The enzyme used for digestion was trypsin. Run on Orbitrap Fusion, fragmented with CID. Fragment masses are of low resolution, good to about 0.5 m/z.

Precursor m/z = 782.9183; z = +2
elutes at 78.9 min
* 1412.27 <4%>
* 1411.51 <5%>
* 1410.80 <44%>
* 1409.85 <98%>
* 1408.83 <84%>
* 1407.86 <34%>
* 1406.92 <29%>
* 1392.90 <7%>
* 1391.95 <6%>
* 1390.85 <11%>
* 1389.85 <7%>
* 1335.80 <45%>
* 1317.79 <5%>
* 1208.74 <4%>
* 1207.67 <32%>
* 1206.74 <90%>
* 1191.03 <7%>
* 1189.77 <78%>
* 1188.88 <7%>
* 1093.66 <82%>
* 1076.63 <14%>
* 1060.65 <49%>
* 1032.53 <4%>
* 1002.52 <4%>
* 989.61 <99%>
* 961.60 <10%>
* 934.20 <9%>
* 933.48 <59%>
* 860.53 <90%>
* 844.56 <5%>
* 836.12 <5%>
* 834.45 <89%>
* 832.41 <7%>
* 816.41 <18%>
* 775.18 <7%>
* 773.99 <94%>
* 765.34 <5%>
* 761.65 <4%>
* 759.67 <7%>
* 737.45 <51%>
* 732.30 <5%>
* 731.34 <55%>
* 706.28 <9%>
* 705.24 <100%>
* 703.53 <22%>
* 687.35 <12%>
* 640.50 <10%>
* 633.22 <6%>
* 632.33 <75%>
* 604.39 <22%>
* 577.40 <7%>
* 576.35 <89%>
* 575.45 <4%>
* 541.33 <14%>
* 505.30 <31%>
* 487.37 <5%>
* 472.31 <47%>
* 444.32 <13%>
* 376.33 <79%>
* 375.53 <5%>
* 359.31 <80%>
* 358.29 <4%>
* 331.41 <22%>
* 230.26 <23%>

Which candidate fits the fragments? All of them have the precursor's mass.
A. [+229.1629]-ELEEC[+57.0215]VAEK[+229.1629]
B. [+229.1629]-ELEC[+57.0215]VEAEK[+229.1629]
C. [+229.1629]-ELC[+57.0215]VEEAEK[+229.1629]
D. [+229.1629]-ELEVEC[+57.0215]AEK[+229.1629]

C - [+229.1629]-ELC[+57.0215]VEEAEK[+229.1629]. Matched b and y ions per candidate: 10 for A, 13 for B, 16 for C and 10 for D.

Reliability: 99%
Annotated peaks:
| m/z | ion |
|---|---|
| 331.41 | a1 |
| 358.29 | y1-H2O |
| 359.31 | b1 |
| 376.33 | y1 |
| 444.32 | a2 |
| 472.31 | b2 |
| 487.37 | y2-H2O |
| 505.30 | y2 |
| 576.35 | y3 |
| 577.40 | y3 isotope |
| 604.39 | a3 |
| 632.33 | b3 |
| 633.22 | b3 isotope |
| 687.35 | y4-H2O |
| 703.53 | a4 |
| 705.24 | y4 |
| 706.28 | y4 isotope |
| 731.34 | b4 |
| 732.30 | b4 isotope |
| 773.99 | parent-H2O++ |
| 816.41 | y5-H2O |
| 832.41 | a5 |
| 834.45 | y5 |
| 860.53 | b5 |
| 933.48 | y6 |
| 961.60 | a6 |
| 989.61 | b6 |
| 1032.53 | a7 |
| 1060.65 | b7 |
| 1076.63 | y7-NH3 |
| 1093.66 | y7 |
| 1189.77 | b8 |
| 1206.74 | y8 |
| 1207.67 | y8 isotope |